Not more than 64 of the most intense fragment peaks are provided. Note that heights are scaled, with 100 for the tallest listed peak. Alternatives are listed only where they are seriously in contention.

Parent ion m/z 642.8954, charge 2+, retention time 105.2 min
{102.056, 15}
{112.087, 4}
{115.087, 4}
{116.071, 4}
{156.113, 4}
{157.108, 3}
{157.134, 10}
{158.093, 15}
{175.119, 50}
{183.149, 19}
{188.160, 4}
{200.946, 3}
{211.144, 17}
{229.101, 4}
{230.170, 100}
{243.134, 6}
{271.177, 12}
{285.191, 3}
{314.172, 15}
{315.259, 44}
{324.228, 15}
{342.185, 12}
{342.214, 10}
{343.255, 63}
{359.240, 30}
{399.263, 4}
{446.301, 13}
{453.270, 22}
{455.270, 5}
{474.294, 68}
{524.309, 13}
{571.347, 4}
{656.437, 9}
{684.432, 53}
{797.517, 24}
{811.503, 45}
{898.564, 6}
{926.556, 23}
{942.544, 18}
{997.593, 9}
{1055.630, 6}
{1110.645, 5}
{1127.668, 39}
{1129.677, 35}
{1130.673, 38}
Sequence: [+229.1629]-LMPILEAIR, 0.99
Precursor error: -5.9 ppm | Cleavages seen: 8 of 8 | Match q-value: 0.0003 | Source protein: Apolipoprotein A-Ib (apoa1b, A0A0R4IKF0) | Measured neutral mass: 1283.776 Da | Order not fixed by the main ion series: none
Labelled peaks: 175.119 (y1+), 359.240 (y3+), 811.503 (y7+), 942.544 (y8+), 343.255 (b1+), 474.294 (b2+), 571.347 (b3+), 684.432 (b4+), 797.517 (b5+), 926.556 (b6+), 997.593 (b7+), 157.108 (y1-H2O+), 158.093 (y1-NH3+), 271.177 (y2-NH3+), 342.214 (y3-NH3+), 315.259 (a1+), 446.301 (a2+), 656.437 (a4+), 898.564 (a6+), 183.149 (internal PI-CO), 211.144 (internal PI), 229.101 (internal MP), 243.134 (internal LE), 314.172 (internal LEA), 324.228 (internal PIL), 342.185 (internal MPI), 453.270 (internal PILE), 455.270 (internal MPIL), 524.309 (internal PILEA), 102.056 (Imm-E), 112.087 (Imm-R-NH3), 230.170 (intact tag)

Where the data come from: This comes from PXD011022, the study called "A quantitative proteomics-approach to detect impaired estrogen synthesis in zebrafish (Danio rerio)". Source species: Danio rerio. Recorded for this sample: material: testis; time: 21 days exposure. The sample was digested using trypsin. MS instrument: Q Exactive.